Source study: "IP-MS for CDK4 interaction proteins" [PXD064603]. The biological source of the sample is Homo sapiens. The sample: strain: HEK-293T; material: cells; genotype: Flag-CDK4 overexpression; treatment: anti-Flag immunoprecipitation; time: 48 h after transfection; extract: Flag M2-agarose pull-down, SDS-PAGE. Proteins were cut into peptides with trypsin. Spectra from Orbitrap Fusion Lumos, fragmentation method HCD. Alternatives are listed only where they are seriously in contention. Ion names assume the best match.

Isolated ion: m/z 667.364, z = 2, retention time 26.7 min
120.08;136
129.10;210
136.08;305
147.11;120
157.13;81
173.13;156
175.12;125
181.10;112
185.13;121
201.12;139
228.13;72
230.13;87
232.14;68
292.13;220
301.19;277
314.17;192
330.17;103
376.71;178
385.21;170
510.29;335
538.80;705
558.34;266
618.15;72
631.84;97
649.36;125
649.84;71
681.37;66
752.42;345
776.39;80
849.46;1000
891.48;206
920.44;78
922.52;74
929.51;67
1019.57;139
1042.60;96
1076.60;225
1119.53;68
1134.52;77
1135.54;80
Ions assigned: 175.12 (y1 +R), 232.14 (y2 +G), 558.34 (y6), 752.42 (y7 +H[Carbamidomethyl]), 376.71 (y7^2), 922.52 (y9 +GL), 1019.57 (y10 +P), 510.29 (y10^2), 1076.60 (y11 +G), 538.80 (y11^2), 631.84 (y12^2 +W), 776.39 (b7), 230.13 (a2), 228.13 (int(GGI))
Rank 1: AWGPGLH[Carbamidomethyl]GGIVGR
Estimated probability: 75%
Not ruled out: other (25%)
Measured neutral mass: 1332.713 Da